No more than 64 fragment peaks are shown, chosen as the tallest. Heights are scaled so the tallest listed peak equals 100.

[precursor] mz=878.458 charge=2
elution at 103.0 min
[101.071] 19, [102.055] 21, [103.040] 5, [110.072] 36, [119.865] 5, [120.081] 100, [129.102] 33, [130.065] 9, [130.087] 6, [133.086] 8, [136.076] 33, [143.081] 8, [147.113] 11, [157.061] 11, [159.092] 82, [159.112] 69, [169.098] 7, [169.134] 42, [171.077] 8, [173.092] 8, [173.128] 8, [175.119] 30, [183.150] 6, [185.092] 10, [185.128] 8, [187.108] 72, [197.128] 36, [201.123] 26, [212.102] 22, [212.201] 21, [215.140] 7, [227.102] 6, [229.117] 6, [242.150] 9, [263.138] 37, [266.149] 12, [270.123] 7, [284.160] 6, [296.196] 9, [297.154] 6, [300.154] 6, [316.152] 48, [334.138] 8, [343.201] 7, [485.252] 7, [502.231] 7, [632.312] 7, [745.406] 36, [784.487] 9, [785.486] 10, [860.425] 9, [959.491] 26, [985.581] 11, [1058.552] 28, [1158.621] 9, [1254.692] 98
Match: SVEWPVVVDLFFYR
Chance of being right: 99%
Modifications: none
Share of listed intensity explained: 67%
Bonds covered: 10 of 13
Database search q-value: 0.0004
Neutral mass: 1754.901 Da
Order not fixed by the main ion series: S1-V2, P5-V6, F12-Y13
Matched peaks: 120.081 Imm-F; 1254.692 y10; 159.092 Imm-W; 187.108 b2; 159.112 a2; 316.152 b3; 169.134 int(PV-CO); 197.128 int(PV); 745.406 y5; 136.076 Imm-Y; 175.119 y1; 1058.552 y8; 201.123 int(VE-CO); 959.491 y7; 102.055 Imm-E; 296.196 int(PVV); 860.425 y6; 169.098 b2-H2O; 502.231 b4; 632.312 y4; 485.252 y3; 229.117 int(VE)

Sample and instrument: Species of origin: Drosophila melanogaster. Peptides were produced with trypsin as the protease. How were the spectra acquired? On Q Exactive, using HCD.